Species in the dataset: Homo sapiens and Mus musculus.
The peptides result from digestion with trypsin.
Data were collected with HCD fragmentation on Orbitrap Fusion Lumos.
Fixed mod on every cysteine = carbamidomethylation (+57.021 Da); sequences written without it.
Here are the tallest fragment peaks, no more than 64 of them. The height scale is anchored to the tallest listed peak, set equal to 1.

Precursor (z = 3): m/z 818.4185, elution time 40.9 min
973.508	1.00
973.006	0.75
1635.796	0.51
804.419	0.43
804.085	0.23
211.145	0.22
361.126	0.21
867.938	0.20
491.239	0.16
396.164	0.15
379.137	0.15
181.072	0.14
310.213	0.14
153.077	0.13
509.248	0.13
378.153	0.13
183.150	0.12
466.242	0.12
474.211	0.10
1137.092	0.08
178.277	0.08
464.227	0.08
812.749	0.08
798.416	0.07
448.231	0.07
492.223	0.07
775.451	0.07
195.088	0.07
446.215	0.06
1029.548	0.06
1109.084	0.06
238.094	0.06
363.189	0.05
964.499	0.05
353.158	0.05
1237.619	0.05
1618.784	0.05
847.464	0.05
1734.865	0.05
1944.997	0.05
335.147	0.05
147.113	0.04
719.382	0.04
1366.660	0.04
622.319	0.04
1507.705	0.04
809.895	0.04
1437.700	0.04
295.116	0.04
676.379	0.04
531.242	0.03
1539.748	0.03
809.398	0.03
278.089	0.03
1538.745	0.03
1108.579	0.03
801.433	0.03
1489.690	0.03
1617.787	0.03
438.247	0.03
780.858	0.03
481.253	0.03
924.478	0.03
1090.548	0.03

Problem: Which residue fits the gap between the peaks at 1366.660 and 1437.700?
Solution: The interval measures 71.040 and matches alanine (A), residue mass 71.037.

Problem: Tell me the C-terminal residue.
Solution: Lysine (K)

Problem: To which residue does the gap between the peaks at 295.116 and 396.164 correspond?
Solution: Gap: 101.048 | Match: threonine (T) | Residue mass: 101.048

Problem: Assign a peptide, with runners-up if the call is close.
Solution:
1. (+43.01)-HGGTIPIVPTAEFQDRISGASEK	90%

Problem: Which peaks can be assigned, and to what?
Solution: y1 at 147.113, a1 at 153.077, b1 at 181.072, internal-IP-CO at 183.150, internal-IP at 211.145, b2 at 238.094, b3 at 295.116, internal-PIV at 310.213, y3 at 363.189, b4-H2O at 378.153, b4 at 396.164, a5 at 481.253, b5 at 509.248, b7 at 719.382, y15-H2O 2+ at 809.398, y15-NH3 2+ at 809.895, p-NH3 3+ at 812.749, y8 at 847.464, y16 2+ at 867.938, y17 2+ at 924.478, y18-NH3 2+ at 964.499, y18 2+ at 973.006, y18 2+ isotope at 973.508, y19 2+ at 1029.548, y10 at 1090.548, y21 2+ at 1108.579, y21 2+ isotope at 1109.084, y22 2+ at 1137.092, y11 at 1237.619, y12 at 1366.660, y13 at 1437.700, y14 at 1538.745, y14 isotope at 1539.748, y15-H2O at 1617.787, y15-NH3 at 1618.784, y15 at 1635.796, y16 at 1734.865, y18 at 1944.997